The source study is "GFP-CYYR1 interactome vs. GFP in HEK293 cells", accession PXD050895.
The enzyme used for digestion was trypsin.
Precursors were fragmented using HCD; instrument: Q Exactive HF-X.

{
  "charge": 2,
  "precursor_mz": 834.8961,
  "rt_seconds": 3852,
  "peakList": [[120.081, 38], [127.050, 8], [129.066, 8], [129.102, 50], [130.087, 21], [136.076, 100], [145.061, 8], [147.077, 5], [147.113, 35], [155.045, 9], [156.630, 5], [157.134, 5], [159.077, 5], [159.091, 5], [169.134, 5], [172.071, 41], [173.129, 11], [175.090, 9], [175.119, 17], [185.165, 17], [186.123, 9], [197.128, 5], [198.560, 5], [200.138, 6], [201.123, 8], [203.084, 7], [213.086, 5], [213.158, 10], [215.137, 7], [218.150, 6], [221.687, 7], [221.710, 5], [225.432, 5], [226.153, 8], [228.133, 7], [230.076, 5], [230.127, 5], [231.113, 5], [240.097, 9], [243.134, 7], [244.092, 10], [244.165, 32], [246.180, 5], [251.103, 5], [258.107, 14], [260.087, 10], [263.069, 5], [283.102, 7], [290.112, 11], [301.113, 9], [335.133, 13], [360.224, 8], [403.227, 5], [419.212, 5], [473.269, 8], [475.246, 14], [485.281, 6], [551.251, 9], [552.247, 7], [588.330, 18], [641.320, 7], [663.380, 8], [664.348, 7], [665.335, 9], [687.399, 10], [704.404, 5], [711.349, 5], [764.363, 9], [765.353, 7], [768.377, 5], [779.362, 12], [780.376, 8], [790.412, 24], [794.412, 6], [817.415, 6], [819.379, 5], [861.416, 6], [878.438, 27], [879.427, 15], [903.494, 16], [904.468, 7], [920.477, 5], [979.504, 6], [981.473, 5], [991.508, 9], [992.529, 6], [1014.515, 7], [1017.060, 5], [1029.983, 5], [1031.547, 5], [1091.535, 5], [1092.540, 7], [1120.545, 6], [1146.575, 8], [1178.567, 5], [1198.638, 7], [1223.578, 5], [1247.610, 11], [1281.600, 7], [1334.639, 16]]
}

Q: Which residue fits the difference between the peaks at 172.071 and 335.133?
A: A difference of 163.062 is observed; it matches tyrosine (Y), residue mass 163.063.

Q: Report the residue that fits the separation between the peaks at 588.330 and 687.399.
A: The residue matching the gap of 99.069 is valine (V), residue mass 99.068.

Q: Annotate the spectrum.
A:
- y1 +K, 147.113
- y2 +V, 246.180
- y3 +N, 360.224
- y4 +D, 475.246
- y5 +L, 588.330
- y6 +V, 687.399
- y7 +C, 790.412
- y8 +L, 903.494
- y9 +Q, 1031.547
- y10 +D, 1146.575
- y11 +T, 1247.610
- y12 +S, 1334.639
- b2 +GN, 172.071
- b3 +Y, 335.133
- y1-H2O, 129.102
- y1-NH3, 130.087
- y9-NH3, 1014.515
- b2-NH3, 155.045
- Y immonium, 136.076

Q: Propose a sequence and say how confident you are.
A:
1. GNYSTDQLCVLDNVK	very strong, 99%

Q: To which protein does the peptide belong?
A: HEAT repeat-containing protein 3 (HEATR3, Q7Z4Q2), residues 647 to 661.

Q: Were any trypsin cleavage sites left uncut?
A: No site was missed.